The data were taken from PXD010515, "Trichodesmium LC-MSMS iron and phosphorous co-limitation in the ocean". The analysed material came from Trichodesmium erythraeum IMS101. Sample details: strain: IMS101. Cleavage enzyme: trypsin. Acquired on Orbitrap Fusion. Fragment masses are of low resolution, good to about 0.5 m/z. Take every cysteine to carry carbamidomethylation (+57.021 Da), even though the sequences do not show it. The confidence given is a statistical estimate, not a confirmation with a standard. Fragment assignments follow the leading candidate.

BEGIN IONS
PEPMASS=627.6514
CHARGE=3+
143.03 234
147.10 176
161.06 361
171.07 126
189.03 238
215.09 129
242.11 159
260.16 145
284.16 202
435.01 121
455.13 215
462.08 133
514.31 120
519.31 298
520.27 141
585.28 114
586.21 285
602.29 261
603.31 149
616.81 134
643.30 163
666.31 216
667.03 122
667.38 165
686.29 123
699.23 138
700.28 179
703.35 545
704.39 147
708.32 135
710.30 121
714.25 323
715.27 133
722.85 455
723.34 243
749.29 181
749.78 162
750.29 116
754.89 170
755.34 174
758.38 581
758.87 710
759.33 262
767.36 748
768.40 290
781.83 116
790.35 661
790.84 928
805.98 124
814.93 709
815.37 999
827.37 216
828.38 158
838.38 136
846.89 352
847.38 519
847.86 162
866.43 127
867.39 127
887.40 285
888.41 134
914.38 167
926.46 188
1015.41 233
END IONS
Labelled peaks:
  147.10 y1
  260.16 y2
  519.31 y5
  666.31 y6
  767.36 y7
  866.43 y8
  754.89 y13^2+
  790.84 y14^2+
  847.38 y15^2+
  189.03 b2
  643.30 b6
  887.40 b8
  1015.41 b9
  710.30 b13^2+
  242.11 y2-H2O
  171.07 b2-H2O
  284.16 b3-H2O
  161.06 a2
  768.40 y7 13C
  888.41 b8 13C
Ranked matches:
* STIANREDQVTM[Oxidation]GTTLK (0.99)
Modifications: oxidation on M12; Chemical formula: C76H133N23O30S; Monoisotopic mass: 1879.9309 Da; Bond coverage: 12 of 16; Organism: Trichodesmium erythraeum; Neutral mass: 1879.932 Da; Order not fixed by the main ion series: S1-T2, N5-R6, E7-D8